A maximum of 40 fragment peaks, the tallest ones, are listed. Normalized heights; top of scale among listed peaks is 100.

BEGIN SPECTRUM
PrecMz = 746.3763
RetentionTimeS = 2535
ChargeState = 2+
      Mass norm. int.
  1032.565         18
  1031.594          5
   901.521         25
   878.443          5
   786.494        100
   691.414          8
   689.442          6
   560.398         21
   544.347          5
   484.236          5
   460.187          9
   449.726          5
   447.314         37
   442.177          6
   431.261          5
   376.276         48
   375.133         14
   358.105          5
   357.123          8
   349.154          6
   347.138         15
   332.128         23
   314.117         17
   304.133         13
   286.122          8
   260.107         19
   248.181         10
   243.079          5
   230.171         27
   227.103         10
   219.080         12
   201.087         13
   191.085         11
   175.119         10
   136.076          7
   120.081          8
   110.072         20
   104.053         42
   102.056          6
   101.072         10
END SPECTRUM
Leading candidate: [Acetyl]-ASMQMDPELAK[TMT6plex]
Confidence: 99%
Could also be: none
Mods: acetylation on the N-terminus and a TMT 6/10/11-plex tag on K11; Chemical formula: C60[13C]4H107N14[15N]O21S2; Calculated mass: 1490.7312 Da; Mass error: +4.6 ppm; Bonds covered: 9 of 10; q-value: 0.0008; Organism: Rattus norvegicus; Residues whose order the peaks leave open: A1-S2
Peak assignments: 376.276 (y1 +K[TMT6plex]) | 447.314 (y2 +A) | 560.398 (y3 +L) | 689.442 (y4 +E) | 786.494 (y5 +P) | 901.521 (y6 +D) | 1032.565 (y7 +M) | 201.087 (b2 +[Acetyl]-AS) | 332.128 (b3 +M) | 460.187 (b4 +Q) | 314.117 (b3-18) | 442.177 (b4-18) | 304.133 (a3) | 191.085 (int(SM-28)) | 219.080 (int(SM)) | 227.103 (int(PE)) | 260.107 (int(MQ)) | 347.138 (int(SMQ)) | 375.133 (int(QMD)) | 101.072 (immonium Q) | 102.056 (immonium E) | 104.053 (immonium M) | 230.171 (cleaved tag)

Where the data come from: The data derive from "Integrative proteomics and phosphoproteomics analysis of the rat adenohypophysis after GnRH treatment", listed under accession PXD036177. organism=Rattus norvegicus. The sample: material: adenohypophysis; multiplexed conditions: negative control and GnRH (gonadorelin) treated. The digesting enzyme was trypsin. Instrument used: Q Exactive HF. Fragmentation used: HCD.